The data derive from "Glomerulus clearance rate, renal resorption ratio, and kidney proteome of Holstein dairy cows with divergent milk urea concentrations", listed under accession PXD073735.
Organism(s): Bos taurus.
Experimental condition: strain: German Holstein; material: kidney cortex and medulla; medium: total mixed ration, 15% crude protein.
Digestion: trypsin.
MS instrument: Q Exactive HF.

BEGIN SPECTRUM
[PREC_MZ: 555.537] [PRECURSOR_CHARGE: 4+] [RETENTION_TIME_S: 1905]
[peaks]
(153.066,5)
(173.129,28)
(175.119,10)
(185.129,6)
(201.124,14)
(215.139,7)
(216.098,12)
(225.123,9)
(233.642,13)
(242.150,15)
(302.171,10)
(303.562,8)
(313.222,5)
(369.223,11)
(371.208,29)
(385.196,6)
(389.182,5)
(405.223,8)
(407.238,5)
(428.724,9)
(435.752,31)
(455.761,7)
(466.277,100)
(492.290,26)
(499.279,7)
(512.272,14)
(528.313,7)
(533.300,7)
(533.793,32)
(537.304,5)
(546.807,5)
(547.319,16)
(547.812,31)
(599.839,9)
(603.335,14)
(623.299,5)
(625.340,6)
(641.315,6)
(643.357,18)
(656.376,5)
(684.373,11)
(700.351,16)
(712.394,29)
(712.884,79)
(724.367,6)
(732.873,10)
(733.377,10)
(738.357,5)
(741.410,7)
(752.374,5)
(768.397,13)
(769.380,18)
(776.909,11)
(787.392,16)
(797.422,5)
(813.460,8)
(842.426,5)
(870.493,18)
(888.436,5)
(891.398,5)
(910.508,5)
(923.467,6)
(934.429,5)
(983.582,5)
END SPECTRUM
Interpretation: KLASQGDSM[+15.9949]SSQLGPIHPPPR
Assignment confidence: 99%
Competing matches: n/a
Mods: oxidation on M9; Cleavages seen: 13 of 20; Source protein: Far upstream element-binding protein 2 (KHSRP, A0A3Q1NE05); Position in protein: 125-145; Taxon: Bos taurus; Precursor neutral mass: 2218.119 Da; Order not fixed by the main ion series: K1-A3, S4-Q5, G6-D7, S11-Q12, P15-I16
Annotation: 175.119 y1, 185.129 LA internal, 216.098 SQ internal, 233.642 y4(2+), 242.150 QL internal, 302.171 y5(2+), 313.222 b3, 369.223 y3, 385.196 b8-H2O(2+), 405.223 GPIH internal, 407.238 y7(2+), 435.752 y8(2+), 466.277 y4, 492.290 y9(2+), 528.313 b5, 547.812 y10-NH3(2+), 599.839 y11(2+), 603.335 y5, 643.357 y12(2+), 700.351 b7, 769.380 b8-H2O, 787.392 b8, 813.460 y7, 870.493 y8, 934.429 b9, 983.582 y9